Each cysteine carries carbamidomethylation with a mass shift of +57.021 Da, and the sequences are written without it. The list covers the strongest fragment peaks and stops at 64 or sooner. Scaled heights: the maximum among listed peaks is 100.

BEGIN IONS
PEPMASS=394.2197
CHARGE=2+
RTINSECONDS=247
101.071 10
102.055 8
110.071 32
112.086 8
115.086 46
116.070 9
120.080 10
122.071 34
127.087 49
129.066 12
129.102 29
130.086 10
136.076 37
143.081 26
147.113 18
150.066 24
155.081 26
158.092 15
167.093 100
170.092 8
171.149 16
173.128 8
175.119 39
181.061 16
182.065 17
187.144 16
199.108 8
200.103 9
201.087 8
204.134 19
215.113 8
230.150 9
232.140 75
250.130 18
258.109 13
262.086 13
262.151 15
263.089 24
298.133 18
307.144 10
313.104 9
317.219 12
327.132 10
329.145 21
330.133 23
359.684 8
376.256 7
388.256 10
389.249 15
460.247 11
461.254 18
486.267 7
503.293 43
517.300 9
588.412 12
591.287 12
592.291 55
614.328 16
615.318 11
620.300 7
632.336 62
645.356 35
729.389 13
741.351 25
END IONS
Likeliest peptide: AAGAEALGK
P(correct): 0.90
Modifications: none | Molecular formula: C33H58N10O12 | Theoretical neutral mass: 786.4236 Da | Precursor error: +1.6 ppm | Intensity explained: 18% | Bonds covered: 7 of 8 | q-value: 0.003
Annotation:
ion	m/z
y1	147.113
y2	204.134
y3	317.219
y4	388.256
y5	517.300
y7	645.356
b2	143.081
b3	200.103
y1-H2O	129.102
y1-NH3	130.086
a2	115.086
immonium E	102.055

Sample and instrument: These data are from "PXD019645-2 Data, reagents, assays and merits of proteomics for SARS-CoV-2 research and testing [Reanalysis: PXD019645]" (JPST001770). Digestion enzyme: trypsin. The spectra were recorded on Orbitrap Fusion Lumos.